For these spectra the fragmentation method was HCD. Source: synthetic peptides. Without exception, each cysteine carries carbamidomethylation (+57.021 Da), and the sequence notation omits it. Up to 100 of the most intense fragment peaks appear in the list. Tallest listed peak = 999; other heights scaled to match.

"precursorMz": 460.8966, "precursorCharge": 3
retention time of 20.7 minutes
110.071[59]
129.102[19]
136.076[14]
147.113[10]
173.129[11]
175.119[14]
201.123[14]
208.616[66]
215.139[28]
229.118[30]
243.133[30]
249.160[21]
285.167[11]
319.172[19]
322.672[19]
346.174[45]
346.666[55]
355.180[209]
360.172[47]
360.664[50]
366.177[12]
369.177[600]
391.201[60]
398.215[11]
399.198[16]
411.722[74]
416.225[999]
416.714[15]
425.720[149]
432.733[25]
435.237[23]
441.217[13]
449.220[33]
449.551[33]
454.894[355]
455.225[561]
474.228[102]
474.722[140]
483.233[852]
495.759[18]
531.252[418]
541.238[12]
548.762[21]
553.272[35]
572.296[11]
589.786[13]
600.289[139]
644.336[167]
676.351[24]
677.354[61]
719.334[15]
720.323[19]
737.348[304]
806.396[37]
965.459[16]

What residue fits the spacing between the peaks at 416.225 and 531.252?
The residue matching the gap of 115.027 is aspartate (D), residue mass 115.027.

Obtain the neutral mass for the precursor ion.
Take the m/z, subtract 1.00728, multiply what remains by 3, and you get 1379.668 Da.

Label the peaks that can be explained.
175.119  y1
319.172  y3
416.225  y4
208.616  y4(2+)
531.252  y5
644.336  y6
322.672  y6(2+)
391.201  y7(2+)
548.762  y9(2+)
366.177  y9(3+)
285.167  b2
600.289  b4
737.348  b5
369.177  b5(2+)
425.720  b6(2+)
965.459  b7
483.233  b7(2+)
398.215  y4-H2O
399.198  y4-NH3
719.334  b5-H2O
720.323  b5-NH3
360.172  b5-H2O(2+)
360.664  b5-NH3(2+)
416.714  b6-H2O(2+)
474.228  b7-H2O(2+)
474.722  b7-NH3(2+)
572.296  a4
454.894  p-H2O(3+)
455.225  p-NH3(3+)
201.123  ID-CO internal
229.118  ID internal
110.071  Imm-H

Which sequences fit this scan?
QRWEHIDPSGR
Probability: 99%